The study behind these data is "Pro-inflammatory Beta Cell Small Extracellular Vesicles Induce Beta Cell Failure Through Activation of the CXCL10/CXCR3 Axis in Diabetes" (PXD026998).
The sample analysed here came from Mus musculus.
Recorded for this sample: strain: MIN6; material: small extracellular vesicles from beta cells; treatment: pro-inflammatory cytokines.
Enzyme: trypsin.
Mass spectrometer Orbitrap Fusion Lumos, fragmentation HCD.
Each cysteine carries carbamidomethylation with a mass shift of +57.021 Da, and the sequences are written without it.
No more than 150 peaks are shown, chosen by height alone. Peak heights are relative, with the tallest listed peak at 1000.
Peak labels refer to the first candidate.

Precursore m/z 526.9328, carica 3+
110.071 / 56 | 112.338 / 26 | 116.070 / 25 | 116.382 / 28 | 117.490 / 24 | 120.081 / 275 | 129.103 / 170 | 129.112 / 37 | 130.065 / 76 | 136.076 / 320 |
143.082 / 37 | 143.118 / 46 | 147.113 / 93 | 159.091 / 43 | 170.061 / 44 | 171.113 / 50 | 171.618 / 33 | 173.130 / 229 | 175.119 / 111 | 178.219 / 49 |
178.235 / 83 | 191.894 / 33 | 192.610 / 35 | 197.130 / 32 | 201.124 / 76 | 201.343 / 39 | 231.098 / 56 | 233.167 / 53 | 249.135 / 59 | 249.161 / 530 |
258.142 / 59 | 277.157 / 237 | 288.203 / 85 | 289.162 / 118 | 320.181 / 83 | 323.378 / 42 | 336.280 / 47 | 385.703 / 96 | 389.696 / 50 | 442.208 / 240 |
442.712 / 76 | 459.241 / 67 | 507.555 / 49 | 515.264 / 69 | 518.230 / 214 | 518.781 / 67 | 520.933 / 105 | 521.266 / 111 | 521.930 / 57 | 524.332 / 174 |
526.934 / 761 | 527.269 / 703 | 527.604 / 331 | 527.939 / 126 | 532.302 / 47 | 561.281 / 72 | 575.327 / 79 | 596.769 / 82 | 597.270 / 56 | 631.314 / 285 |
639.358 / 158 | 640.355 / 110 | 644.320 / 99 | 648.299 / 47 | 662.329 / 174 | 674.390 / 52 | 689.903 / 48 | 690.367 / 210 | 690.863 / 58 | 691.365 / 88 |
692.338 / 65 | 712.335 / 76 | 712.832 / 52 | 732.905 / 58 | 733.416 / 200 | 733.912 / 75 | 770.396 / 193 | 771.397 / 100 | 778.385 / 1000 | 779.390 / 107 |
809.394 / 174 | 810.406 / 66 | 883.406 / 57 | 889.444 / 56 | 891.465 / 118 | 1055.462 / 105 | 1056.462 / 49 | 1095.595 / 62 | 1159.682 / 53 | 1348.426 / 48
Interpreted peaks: y1 +R (175.119) | y2 +L (288.203) | y4 +HV (524.332) | y5 +D (639.358) | y5^2 (320.181) | y6 +M (770.396) | y6^2 (385.703) | y7^2 +F (459.241) | b5 (561.281) | b6 +T (662.329) | b7 +F (809.394) | b9 +MD (1055.462) | b10^2 +H (596.769) | b6-H2O (644.320) | a1 (129.112) | precursor-H2O^3 (520.933) | precursor-NH3^3 (521.266) | precursor^3 (526.934) | imm. H (110.071) | imm. F (120.081) | imm. Y (136.076) | precursor^3 M+1 (527.269) | precursor^3 M+2 (527.604) | precursor^3 M+3 (527.939) | b10^2 M+1 (597.270) | y6 M+1 (771.397) | b9 M+1 (1056.462)
Peptide: RYPGSTFMDHVLR
Certainty: very high, 99%
PTMs: none | Formula: C70H107N21O19S | Precursor error: -0.4 ppm | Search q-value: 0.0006 | Protein's organism: Mus musculus